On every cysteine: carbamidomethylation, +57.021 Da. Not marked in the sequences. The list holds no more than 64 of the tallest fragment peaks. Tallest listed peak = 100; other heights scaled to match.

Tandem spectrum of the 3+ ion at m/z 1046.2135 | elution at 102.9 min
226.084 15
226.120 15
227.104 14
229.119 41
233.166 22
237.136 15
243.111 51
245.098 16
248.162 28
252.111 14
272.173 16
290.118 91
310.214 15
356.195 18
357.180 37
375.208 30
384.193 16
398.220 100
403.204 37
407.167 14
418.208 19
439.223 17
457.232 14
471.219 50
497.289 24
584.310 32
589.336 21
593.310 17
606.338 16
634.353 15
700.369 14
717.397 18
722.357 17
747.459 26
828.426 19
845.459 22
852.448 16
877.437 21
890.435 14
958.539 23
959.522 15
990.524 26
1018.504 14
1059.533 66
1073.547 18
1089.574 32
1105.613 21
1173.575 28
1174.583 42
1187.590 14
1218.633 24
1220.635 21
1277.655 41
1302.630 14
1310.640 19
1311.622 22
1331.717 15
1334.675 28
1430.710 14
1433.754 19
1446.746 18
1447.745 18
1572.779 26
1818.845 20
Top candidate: IFHVHNELVELDKEVNDFLQQNNITK
Estimated probability: 99%
Runners-up: none found
PTMs: none
Calculated monoisotopic mass: 3135.5989 Da
Precursor mass error: +6.3 ppm
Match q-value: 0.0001
Source protein: Uncharacterized protein (KsCSTR_48360, Q1PVQ6)
Residues: 13-38
Order taken from the database: I1-H3, N6-E7, K13-E14, N22-I24, T25-K26
Ion assignments: y2 (248.162); y5 (589.336); y6 (717.397); y7 (845.459); y8 (958.539); y9 (1105.613); y10 (1220.635); y11 (1334.675); y12 (1433.754); b3 (398.220); b4 (497.289); b5 (634.353); b7 (877.437); b7++ (439.223); b8 (990.524); b9 (1089.574); b10 (1218.633); b11 (1331.717); b12 (1446.746); b14++ (852.448); y6-NH3 (700.369); y7-NH3 (828.426); a2 (233.166); NEL internal (357.180); VELD internal (457.232); b12 M+1 (1447.745)

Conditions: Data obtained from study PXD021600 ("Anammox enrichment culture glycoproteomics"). Species in the dataset: Candidatus Kuenenia stuttgartensis and Candidatus Brocadia sapporoensis. Proteolytic enzyme: trypsin. Fragmentation was carried out by HCD, with Q Exactive as the instrument.